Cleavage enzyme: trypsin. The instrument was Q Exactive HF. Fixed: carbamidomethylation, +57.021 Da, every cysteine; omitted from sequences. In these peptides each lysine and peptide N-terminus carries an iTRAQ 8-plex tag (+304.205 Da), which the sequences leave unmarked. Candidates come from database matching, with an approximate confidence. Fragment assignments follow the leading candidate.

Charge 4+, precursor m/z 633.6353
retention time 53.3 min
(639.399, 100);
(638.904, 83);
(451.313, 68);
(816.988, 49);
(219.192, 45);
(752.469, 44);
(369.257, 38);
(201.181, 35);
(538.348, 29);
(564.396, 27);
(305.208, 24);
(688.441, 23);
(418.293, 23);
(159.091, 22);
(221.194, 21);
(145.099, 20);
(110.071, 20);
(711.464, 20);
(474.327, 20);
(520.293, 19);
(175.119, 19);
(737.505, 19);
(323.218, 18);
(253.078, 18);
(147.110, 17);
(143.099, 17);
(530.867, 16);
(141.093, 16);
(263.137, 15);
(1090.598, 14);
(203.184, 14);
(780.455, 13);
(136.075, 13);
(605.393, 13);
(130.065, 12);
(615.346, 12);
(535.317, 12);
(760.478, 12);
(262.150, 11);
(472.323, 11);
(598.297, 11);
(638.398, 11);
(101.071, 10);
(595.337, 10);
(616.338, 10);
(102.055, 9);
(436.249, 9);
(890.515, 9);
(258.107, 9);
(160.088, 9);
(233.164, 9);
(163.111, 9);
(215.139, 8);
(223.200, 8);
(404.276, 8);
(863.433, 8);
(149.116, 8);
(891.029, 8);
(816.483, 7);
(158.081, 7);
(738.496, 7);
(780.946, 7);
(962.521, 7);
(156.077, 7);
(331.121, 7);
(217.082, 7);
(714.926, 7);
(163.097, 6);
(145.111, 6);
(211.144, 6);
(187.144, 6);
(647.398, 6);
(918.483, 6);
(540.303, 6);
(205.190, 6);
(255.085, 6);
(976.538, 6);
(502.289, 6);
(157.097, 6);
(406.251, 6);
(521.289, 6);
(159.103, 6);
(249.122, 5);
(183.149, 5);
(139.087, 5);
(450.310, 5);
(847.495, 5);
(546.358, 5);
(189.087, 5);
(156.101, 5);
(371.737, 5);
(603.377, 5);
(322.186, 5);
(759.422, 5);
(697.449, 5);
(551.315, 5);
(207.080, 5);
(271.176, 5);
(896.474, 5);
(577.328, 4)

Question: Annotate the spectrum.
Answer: 451.313: y1, 538.348: y2, 639.399: y3, 752.469: y4, 737.505: b1, 369.257: b1 2+, 474.327: b3 2+, 530.867: b4 2+, 638.904: b6 2+, 688.441: b7 2+, 816.988: b9 2+, 890.515: b10 2+, 540.303: internal PIITD, 101.071: immonium Q, 102.055: immonium E, 305.208: intact tag

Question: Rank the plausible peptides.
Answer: KPIITDVQEFITSK
Chance of being right: 99%

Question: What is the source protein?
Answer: Microsomal triglyceride transfer protein large subunit (C7M84_021238, A0A3R7LWE3), residues 266 to 279.

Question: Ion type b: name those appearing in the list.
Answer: b1, b3, b4, b6, b7, b9 and b10.

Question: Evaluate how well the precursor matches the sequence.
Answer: -0.7 ppm, based on a calculated m/z of 633.6357.